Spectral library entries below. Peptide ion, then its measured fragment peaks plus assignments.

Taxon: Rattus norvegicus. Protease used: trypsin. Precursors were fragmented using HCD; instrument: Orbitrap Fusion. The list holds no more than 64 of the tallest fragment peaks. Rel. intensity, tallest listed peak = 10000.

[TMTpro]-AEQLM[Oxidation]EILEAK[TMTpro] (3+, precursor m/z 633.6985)
mz 120.08 intensity 454
mz 136.08 intensity 296
mz 155.08 intensity 276
mz 159.09 intensity 384
mz 166.05 intensity 591
mz 180.10 intensity 863
mz 185.06 intensity 706
mz 185.09 intensity 322
mz 195.08 intensity 541
mz 197.13 intensity 1462
mz 199.18 intensity 497 = internal IL-CO
mz 215.14 intensity 1601 = internal EI-CO
mz 227.18 intensity 366 = internal IL
mz 230.17 intensity 1700
mz 232.18 intensity 418
mz 233.18 intensity 719
mz 240.10 intensity 268
mz 243.13 intensity 1270 = internal EI
mz 249.09 intensity 813 = internal M[Oxidation]E-CO
mz 253.15 intensity 371
mz 259.08 intensity 2256 = internal M[Oxidation]E-H2O
mz 260.06 intensity 556
mz 261.13 intensity 604 = internal LM[Oxidation]
mz 261.66 intensity 305
mz 277.09 intensity 4582 = internal M[Oxidation]E
mz 305.21 intensity 1665 = intact tag
mz 308.16 intensity 264
mz 317.18 intensity 2510
mz 326.17 intensity 560
mz 348.26 intensity 538 = a1
mz 373.72 intensity 3726
mz 376.25 intensity 2713 = b1
mz 388.29 intensity 460
mz 390.17 intensity 1236 = internal LM[Oxidation]E
mz 418.30 intensity 697
mz 447.24 intensity 1376
mz 451.32 intensity 6616 = y1
mz 465.77 intensity 629
mz 477.30 intensity 463 = a2
mz 479.76 intensity 1253
mz 502.34 intensity 301
mz 505.30 intensity 4450 = b2
mz 511.76 intensity 324
mz 519.35 intensity 343
mz 520.35 intensity 931
mz 522.32 intensity 1166
mz 522.36 intensity 6600 = y2
mz 605.36 intensity 1458 = a3
mz 615.34 intensity 474 = b3-H2O
mz 651.40 intensity 4512 = y3
mz 664.40 intensity 355
mz 718.44 intensity 1415 = a4
mz 728.43 intensity 672 = b4-H2O
mz 729.41 intensity 667 = b4-NH3
mz 745.44 intensity 336
mz 746.44 intensity 10000 = b4
mz 764.48 intensity 3123 = y4
mz 829.48 intensity 1091 = b5-CH4SO
mz 877.57 intensity 340 = y5
mz 893.47 intensity 1700 = b5
mz 930.52 intensity 269
mz 958.52 intensity 1556 = b6-CH4SO
mz 994.52 intensity 536 = a6
mz 1022.52 intensity 2328 = b6
ID confidence: confident, 99%